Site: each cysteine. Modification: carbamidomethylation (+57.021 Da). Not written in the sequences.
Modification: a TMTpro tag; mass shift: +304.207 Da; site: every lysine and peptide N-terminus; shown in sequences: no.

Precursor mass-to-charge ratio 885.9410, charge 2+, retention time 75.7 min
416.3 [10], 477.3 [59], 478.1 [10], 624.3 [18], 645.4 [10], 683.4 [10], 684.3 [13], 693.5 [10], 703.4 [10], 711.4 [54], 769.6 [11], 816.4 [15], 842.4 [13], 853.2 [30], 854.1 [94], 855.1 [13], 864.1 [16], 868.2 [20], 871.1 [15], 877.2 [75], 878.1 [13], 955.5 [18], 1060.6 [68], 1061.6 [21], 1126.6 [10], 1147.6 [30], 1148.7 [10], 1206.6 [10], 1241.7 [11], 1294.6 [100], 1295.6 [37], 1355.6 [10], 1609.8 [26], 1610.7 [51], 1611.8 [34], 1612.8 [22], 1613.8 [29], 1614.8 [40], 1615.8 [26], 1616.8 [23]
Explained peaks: 416.3 is y4 | 645.4 is y6 +TQ | 816.4 is y8 +GN | 1060.6 is y10 +PF | 1147.6 is y11 +S | 1294.6 is y12 +F | 477.3 is b2 +GD | 624.3 is b3 +F | 711.4 is b4 +S | 955.5 is b6 +PF | 1126.6 is b8 +GN | 1355.6 is b10 +TQ | 693.5 is b4-H2O | 683.4 is a4 | 877.2 is prec-H2O++ | 1061.6 is y10 isotope | 1148.7 is y11 isotope | 1295.6 is y12 isotope
Proposed sequence: GDFSPFGNTQGPSR (probable, 90%)
Matched intensity: 52%
Bond coverage: 6 of 13
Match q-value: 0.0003
Order not shown by the fragments: G1-D2, P5-F6, G7-N8, T9-Q10, G11-R14

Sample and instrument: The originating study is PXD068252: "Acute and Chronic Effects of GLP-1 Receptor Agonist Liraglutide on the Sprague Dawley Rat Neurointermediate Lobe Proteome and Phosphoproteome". The sample was taken from Rattus norvegicus. Sample details: material: neurointermediate lobe of pituitary; strain: Sprague Dawley; fraction: 12. Peptides were produced with trypsin as the protease. Setup: Orbitrap Fusion Lumos, CID. MS2 resolution: low (0.5 m/z tolerance).